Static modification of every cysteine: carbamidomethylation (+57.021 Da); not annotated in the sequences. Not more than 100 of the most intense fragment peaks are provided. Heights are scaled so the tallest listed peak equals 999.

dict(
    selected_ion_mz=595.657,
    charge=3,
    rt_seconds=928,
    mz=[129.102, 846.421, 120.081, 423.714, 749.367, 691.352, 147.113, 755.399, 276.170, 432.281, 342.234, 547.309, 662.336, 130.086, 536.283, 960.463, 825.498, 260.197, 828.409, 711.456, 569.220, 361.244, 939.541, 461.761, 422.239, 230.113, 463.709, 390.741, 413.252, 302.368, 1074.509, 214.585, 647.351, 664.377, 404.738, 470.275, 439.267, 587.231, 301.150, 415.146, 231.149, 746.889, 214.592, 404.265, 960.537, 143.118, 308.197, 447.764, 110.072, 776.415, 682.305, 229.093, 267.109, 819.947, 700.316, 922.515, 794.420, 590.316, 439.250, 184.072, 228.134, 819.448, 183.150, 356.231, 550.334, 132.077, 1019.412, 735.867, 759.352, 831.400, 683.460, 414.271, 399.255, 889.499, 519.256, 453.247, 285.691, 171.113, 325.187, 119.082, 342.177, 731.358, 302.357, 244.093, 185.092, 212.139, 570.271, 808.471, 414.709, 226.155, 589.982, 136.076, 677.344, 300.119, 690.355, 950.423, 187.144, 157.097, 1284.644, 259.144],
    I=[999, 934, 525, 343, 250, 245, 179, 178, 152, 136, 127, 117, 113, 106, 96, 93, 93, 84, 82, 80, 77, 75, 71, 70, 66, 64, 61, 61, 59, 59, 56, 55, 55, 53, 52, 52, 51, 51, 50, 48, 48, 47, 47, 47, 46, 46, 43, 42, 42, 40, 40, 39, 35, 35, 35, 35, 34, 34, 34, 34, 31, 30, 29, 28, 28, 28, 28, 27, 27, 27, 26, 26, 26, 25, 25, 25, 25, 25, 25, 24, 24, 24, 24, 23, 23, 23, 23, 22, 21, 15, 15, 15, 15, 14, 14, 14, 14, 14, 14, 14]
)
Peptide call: FKKPPINNPSDDATIK
Conf.: confident
Lower-ranked matches: none
Chemical formula: C80H129N21O25
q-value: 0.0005
Matched peaks: 147.113 is y1; 260.197 is y2; 361.244 is y3; 432.281 is y4; 547.309 is y5; 662.336 is y6; 749.367 is y7; 846.421 is y8; 423.714 is y8++; 960.463 is y9; 1074.509 is y10; 1284.644 is y12; 691.352 is y13++; 755.399 is y14++; 819.448 is y15++; 276.170 is b2; 404.265 is b3; 711.456 is b6; 356.231 is b6++; 825.498 is b7; 413.252 is b7++; 939.541 is b8; 470.275 is b8++; 677.344 is b12++; 129.102 is y1-H2O; 130.086 is y1-NH3; 414.271 is y4-H2O; 731.358 is y7-H2O; 828.409 is y8-H2O; 414.709 is y8-H2O++; 746.889 is y14-NH3++; 259.144 is b2-NH3; 808.471 is b7-NH3; 404.738 is b7-NH3++; 922.515 is b8-NH3; 461.761 is b8-NH3++; 683.460 is a6; 589.982 is precursor-NH3+++; 157.097 is internal PS-CO; 185.092 is internal PS; 226.155 is internal KP; 228.134 is internal IN; 229.093 is internal NN; 300.119 is internal PSD; 308.197 is internal PPI; 325.187 is internal PIN; 342.177 is internal INN; 415.146 is internal PSDD; 422.239 is internal PPIN; 536.283 is internal PPINN; 587.231 is internal PSDDAT; 120.081 is imm. F; 819.947 is y15++ isotope

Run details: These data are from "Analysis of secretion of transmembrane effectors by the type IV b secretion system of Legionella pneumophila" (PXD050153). The sample comes from Legionella pneumophila. The digestion used trypsin. These are HCD spectra acquired on Q Exactive.